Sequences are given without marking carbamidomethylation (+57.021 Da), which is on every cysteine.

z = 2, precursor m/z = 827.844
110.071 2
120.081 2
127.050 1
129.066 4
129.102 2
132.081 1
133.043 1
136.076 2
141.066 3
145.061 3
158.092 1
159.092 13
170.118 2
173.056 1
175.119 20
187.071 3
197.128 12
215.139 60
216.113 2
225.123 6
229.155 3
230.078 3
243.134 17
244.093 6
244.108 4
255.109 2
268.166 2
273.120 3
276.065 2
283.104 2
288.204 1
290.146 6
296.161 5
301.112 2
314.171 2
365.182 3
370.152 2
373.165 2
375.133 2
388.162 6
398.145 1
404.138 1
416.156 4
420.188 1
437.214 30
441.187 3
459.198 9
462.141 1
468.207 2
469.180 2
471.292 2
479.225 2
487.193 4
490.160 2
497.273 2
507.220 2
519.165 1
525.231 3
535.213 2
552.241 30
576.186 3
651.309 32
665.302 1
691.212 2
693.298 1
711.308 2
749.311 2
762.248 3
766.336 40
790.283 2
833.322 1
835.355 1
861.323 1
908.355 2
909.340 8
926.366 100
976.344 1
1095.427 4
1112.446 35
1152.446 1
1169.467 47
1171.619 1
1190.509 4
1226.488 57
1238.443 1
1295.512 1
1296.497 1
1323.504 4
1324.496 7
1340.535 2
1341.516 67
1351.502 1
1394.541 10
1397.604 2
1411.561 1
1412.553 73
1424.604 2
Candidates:
#1 EIAN(+0.98)GGWCDVDFDR	firm
Chemical formula: C70H99N19O26S
Calculated monoisotopic mass: 1653.6729 Da
Intensity explained: 87%
Precursor neutral mass: 1653.673 Da
Peak labels:
imm. F: 120.081
imm. C(cam): 133.043
internal-N(+0.98)G-CO: 145.061
y1-NH3: 158.092
imm. W: 159.092
internal-N(+0.98)G: 173.056
y1: 175.119
internal-AN(+0.98): 187.071
a2: 215.139
internal-GW-CO: 216.113
b2-H2O: 225.123
internal-N(+0.98)GG: 230.078
b2: 243.134
internal-AN(+0.98)G: 244.093
internal-GW: 244.108
y2-NH3: 273.120
internal-CD: 276.065
y2: 290.146
b3-H2O: 296.161
internal-AN(+0.98)GG: 301.112
b3: 314.171
internal-CDV: 375.133
internal-GWC: 404.138
internal-N(+0.98)GGW: 416.156
y3-NH3: 420.188
y3: 437.214
internal-WCD: 462.141
b5-H2O: 468.207
internal-CDVD: 490.160
internal-GWCD: 519.165
b6-H2O: 525.231
y4-NH3: 535.213
y4: 552.241
y5: 651.309
b7-H2O: 711.308
y6-NH3: 749.311
y6: 766.336
y7-H2O: 908.355
y7-NH3: 909.340
y7: 926.366
y8-NH3: 1095.427
y8: 1112.446
y9-NH3: 1152.446
y9: 1169.467
y10: 1226.488
y11-H2O: 1323.504
y11-NH3: 1324.496
y11: 1341.516
y12-H2O: 1394.541
y12: 1412.553

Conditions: The protease used was trypsin. Acquired on Orbitrap Exploris 480.